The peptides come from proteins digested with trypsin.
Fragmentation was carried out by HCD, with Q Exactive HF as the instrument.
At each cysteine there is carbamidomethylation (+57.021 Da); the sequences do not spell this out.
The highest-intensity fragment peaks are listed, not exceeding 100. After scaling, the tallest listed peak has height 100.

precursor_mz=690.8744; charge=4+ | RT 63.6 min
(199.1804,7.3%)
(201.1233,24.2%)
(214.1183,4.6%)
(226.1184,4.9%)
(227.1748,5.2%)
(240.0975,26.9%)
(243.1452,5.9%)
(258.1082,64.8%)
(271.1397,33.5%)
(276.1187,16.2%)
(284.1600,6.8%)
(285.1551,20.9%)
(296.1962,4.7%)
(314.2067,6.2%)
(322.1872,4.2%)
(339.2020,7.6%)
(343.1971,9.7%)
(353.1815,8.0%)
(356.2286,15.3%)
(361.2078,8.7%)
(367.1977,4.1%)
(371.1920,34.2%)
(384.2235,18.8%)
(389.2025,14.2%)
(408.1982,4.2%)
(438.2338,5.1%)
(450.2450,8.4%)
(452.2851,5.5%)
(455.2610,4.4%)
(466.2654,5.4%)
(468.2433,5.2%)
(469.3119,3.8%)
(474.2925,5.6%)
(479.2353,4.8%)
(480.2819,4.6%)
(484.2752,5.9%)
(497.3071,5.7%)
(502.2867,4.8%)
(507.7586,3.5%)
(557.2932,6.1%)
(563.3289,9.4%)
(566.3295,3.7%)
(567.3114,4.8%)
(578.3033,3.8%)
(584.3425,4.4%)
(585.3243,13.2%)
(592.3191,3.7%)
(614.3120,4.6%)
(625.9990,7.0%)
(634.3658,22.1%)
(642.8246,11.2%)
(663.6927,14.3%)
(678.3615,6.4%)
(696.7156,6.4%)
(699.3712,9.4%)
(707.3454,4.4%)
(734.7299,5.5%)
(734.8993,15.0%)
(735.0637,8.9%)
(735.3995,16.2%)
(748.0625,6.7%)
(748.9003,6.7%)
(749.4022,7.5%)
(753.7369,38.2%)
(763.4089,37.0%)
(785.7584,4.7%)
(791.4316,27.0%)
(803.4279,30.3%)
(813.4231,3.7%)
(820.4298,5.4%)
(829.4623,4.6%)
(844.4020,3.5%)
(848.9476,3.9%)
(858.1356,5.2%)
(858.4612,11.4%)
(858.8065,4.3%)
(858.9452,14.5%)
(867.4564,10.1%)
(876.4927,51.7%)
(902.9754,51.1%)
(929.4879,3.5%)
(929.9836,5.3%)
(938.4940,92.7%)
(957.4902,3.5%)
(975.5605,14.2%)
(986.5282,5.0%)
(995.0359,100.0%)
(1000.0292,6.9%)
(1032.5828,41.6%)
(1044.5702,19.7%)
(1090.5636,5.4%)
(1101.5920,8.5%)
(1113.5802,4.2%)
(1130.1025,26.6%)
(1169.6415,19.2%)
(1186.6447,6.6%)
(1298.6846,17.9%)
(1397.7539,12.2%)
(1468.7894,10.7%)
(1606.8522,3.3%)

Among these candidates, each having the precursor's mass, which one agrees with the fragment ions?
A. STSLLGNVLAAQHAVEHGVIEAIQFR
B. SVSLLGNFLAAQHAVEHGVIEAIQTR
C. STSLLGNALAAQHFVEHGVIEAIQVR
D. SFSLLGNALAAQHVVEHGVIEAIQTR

The peptide is STSLLGNVLAAQHAVEHGVIEAIQFR (A). Ion types: b and y; matched: 33 for A, 3 for B, 15 for C and 4 for D.

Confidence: near certain, 99%
Fragment assignments: 995.04 y18²⁺; 938.49 y17²⁺; 258.11 b3-H2O; 876.49 y7; 902.98 y16²⁺; 1032.58 y9; 753.74 y21³⁺; 763.41 y6; 371.19 b4-H2O; 271.14 int. GNV; 803.43 y14²⁺; 791.43 y22³⁺; 1130.10 y21²⁺; 201.12 int. SL; 634.37 y5; 285.16 int. LGN; 1044.57 y19²⁺; 1169.64 y10; 384.22 int. LGNV; 1298.68 y11; 276.12 b3; 735.40 y20³⁺+2i; 734.90 y13²⁺; 858.95 y15-NH3²⁺; 663.69 y18³⁺; 389.20 b4; 975.56 y8; 585.32 y10²⁺; 1397.75 y12; 1468.79 y13; 867.46 y15²⁺; 563.33 y4; 735.06 y20³⁺+i; 361.21 a4; 1101.59 y20²⁺; 450.25 y3; 199.18 int. LL-CO; 626.00 y17³⁺; 1186.64 y22²⁺; 696.72 y19³⁺; 314.21 int. SLL; 484.28 b5-H2O; 474.29 a5; 734.73 y20³⁺; 929.98 y17-NH3²⁺; 858.14 y24³⁺; 227.17 int. LL; 986.53 y18-NH3²⁺; 502.29 b5; 296.20 int. SLL-H2O; 214.12 int. NV; 322.19 y2; 408.20 int. AAQH; 929.49 y17-H2O²⁺